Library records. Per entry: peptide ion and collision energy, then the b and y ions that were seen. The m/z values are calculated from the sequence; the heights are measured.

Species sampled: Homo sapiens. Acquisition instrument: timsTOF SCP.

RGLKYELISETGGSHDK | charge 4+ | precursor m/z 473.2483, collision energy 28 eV
[147.113,5] <y1>
[262.140,42] <y2>
[300.640,100] <y6 2+>
[327.214,28] <b3>
[374.211,44] <b6 2+>
[399.199,37] <y3>
[430.753,67] <b7 2+>
[455.309,95] <b4>
[486.231,47] <y4>
[487.295,86] <b8 2+>
[515.744,64] <y10 2+>
[543.252,37] <y5>
[600.274,74] <y6>
[701.321,56] <y7>
[747.415,34] <b6>
[860.499,28] <b7>
[917.396,24] <y9>

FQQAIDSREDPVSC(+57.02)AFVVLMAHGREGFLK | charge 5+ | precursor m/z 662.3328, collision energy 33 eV
[276.134,52] <b2>
[404.193,47] <b3>
[472.259,100] <y8 2+>
[473.741,61] <b8 2+>
[475.230,47] <b4>
[573.298,55] <y10 2+>
[595.775,65] <b10 2+>
[629.840,96] <y11 2+>
[679.374,78] <y12 2+>
[693.836,39] <b12 2+>
[728.908,44] <y13 2+>
[802.443,79] <y14 2+>
[806.452,34] <y7>
[837.961,77] <y15 2+>
[943.511,12] <y8>
[1014.548,23] <y9>
[1190.544,18] <b10>

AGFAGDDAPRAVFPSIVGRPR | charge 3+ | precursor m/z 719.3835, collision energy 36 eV
[276.134,59] <b3>
[347.171,40] <b4>
[404.193,30] <b5>
[428.273,33] <y3>
[441.269,73] <y8 2+>
[485.294,34] <y4>
[514.804,100] <y9 2+>
[519.220,48] <b6>
[564.775,34] <b12 2+>
[584.363,52] <y5>
[634.247,54] <b7>
[686.836,44] <b14 2+>
[697.447,23] <y6>
[705.284,32] <b8>
[726.433,67] <y13 2+>
[761.952,46] <y14 2+>
[784.479,24] <y7>
[819.465,34] <y15 2+>
[836.428,76] <b17 2+>
[876.979,35] <y16 2+>
[881.532,5] <y8>
[905.490,75] <y17 2+>
[941.008,70] <y18 2+>
[942.989,37] <b19 2+>
[991.516,46] <b20 2+>
[1014.542,38] <y19 2+>
[1028.600,44] <y9>
[1043.053,56] <y20 2+>
[1275.612,25] <b13>